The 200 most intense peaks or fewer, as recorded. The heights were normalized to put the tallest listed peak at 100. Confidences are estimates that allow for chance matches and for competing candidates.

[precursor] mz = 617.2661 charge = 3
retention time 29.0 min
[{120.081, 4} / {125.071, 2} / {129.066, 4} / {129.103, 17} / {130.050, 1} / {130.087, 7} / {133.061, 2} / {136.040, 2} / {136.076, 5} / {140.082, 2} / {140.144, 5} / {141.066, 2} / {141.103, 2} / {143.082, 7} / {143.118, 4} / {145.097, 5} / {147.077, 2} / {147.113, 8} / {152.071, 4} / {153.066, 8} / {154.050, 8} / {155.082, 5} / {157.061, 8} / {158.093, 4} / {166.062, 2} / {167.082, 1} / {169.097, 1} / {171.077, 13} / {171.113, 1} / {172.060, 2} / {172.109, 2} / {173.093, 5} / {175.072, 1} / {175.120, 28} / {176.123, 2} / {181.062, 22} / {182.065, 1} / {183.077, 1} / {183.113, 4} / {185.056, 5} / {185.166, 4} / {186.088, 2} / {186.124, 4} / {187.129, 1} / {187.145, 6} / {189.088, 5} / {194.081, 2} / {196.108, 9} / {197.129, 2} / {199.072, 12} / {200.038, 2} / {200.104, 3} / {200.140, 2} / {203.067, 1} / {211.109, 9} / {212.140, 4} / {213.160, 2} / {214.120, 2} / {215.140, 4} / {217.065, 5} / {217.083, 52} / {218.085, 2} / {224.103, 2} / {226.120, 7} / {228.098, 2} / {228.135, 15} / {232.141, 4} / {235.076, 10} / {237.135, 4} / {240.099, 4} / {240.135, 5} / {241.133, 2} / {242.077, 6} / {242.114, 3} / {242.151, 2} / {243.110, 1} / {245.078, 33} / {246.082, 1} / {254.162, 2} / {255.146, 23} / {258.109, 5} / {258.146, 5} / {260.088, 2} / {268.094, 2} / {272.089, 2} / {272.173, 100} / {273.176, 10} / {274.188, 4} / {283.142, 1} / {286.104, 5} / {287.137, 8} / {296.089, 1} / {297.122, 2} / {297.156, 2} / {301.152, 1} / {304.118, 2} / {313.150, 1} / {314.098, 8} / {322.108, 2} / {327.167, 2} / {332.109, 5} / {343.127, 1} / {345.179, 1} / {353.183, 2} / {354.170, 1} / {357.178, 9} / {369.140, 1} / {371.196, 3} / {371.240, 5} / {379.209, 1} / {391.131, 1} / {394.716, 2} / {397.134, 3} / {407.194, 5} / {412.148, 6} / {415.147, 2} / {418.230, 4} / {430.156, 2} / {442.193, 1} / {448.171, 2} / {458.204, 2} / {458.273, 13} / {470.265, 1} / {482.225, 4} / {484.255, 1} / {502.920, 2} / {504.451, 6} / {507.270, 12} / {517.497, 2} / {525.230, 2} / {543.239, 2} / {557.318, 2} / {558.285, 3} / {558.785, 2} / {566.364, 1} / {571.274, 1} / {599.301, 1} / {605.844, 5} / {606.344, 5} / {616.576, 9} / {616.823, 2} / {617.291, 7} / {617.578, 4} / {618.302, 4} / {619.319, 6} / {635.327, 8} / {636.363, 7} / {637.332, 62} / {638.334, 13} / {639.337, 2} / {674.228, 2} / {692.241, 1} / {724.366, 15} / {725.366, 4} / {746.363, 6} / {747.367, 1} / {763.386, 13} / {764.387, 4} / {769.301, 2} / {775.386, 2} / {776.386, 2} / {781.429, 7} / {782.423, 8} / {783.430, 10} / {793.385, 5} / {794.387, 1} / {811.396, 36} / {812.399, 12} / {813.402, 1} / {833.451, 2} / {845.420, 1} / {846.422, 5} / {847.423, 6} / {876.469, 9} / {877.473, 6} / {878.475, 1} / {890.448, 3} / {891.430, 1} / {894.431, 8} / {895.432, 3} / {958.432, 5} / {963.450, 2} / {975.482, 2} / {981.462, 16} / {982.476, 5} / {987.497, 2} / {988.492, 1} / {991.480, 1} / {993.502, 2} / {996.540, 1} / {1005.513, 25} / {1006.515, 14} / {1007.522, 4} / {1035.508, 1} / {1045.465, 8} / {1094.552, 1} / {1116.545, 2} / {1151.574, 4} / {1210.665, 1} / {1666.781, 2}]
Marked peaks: no assignments
Call: no peptide assigned
Observed mass: 1848.776 Da

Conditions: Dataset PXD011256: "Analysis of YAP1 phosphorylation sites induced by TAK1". The biological source of the sample is Homo sapiens. The sample: strain: HEK293T; material: cells; genotype: Flag-YAP with HA-TAK1 kinase-dead overexpression; extract: anti-Flag immunoprecipitate (YAP). Protease used: trypsin. Spectra from LTQ Orbitrap Elite, fragmentation method HCD.